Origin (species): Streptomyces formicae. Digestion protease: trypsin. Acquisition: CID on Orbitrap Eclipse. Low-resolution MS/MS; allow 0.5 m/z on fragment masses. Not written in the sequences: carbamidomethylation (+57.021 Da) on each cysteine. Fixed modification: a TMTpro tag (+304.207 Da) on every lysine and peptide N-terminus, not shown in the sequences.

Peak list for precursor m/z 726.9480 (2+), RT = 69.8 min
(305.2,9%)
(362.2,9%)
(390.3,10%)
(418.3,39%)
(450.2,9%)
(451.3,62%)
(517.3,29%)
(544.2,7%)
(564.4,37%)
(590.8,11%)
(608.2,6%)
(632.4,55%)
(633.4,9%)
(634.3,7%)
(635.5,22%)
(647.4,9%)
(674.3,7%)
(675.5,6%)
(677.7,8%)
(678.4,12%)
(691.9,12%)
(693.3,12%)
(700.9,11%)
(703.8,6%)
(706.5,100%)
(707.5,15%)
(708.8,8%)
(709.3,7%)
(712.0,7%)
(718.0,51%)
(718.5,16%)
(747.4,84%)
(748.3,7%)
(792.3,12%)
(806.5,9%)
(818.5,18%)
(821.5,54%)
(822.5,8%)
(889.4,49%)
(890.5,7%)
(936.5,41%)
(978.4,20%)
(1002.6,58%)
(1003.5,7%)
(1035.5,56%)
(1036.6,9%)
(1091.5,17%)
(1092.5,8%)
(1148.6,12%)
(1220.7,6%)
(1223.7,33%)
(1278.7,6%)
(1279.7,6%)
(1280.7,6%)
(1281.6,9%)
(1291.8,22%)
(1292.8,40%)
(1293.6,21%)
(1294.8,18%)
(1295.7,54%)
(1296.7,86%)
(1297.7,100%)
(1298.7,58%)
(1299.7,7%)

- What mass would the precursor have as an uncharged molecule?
  It is 1451.881 Da, since (m/z − 1.00728) × 2 gives that value.

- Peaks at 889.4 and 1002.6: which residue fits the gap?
  That is a gap of 113.2, so it matches leucine or isoleucine (L/I) (residue mass 113.1).

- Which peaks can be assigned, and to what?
  390.3 = a1 | 418.3 = b1 | 451.3 = y1 | 517.3 = b2 | 564.4 = y2 | 632.4 = b3 | 633.4 = b3 13C | 635.5 = y3 | 706.5 = y4 | 707.5 = y4 13C | 718.0 = prec-H2O++ | 747.4 = b4 | 748.3 = b4 13C | 818.5 = b5 | 821.5 = y5 | 822.5 = y5 13C | 889.4 = b6 | 890.5 = b6 13C | 936.5 = y6 | 1002.6 = b7 | 1003.5 = b7 13C | 1035.5 = y7 | 1036.6 = y7 13C

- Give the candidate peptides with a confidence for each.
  {"LVDDAALK": "firm"}

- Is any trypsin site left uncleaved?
  None present.

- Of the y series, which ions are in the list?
  y1, y2, y3, y4, y5, y6 and y7.

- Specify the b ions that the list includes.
  b1, b2, b3, b4, b5, b6 and b7.

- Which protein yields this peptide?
  Phosphotransferase system IIB component (KY5_3042c, A0A291Q8D2), residues 37 to 44.